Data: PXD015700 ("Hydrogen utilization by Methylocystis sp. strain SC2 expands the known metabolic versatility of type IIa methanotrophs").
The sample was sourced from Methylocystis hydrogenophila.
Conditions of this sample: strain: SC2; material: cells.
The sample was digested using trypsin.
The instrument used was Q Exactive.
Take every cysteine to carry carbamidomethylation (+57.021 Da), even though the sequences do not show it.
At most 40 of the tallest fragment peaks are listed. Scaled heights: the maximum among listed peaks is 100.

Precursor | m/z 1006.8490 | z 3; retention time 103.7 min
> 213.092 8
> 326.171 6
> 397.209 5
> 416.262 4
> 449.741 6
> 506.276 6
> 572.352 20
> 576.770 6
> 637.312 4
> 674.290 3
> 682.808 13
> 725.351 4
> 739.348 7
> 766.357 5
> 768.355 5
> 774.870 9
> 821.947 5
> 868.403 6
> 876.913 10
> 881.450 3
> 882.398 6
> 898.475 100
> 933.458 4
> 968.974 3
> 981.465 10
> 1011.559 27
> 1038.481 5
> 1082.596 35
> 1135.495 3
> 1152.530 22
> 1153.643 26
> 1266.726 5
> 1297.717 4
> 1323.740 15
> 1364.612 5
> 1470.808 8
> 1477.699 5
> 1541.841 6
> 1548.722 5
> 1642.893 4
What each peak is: 416.26: y4; 572.35: y6 +GV; 898.48: y9 +PND; 449.74: y9^2+; 1011.56: y10 +L; 1082.60: y11 +A; 1153.64: y12 +A; 1266.73: y13 +L; 1323.74: y14 +G; 1470.81: y15 +F; 1541.84: y16 +A; 506.28: b5; 637.31: b6 +M; 768.36: b7 +M; 882.40: b8 +N; 981.47: b9 +V; 1038.48: b10 +G; 1152.53: b11 +N; 576.77: b11^2+; 1364.61: b13 +PD; 682.81: b13^2+; 1477.70: b14 +I; 739.35: b14^2+; 1548.72: b15 +A; 774.87: b15^2+; 876.91: b17^2+ +FG; 933.46: b18^2+ +L; 968.97: b19^2+ +A; 881.45: y9-17; 1135.50: b11-17; 674.29: b13-17^2+; 766.36: b15-17^2+; 868.40: b17-17^2+; 326.17: int PDI; 397.21: int PDIA
Candidate: PATHVMMNVGNPDIAFGLAALPNDGVGLAR
Assignment confidence: 99%
Modified residues: none | Elemental formula: C132H212N38O39S2 | Monoisotopic mass: 3017.5215 Da | Error: +1.2 ppm | Bonds covered: 18 of 29 | Residues whose order the peaks leave open: P1-V5, P12-D13, P22-D24, G25-V26, G27-R30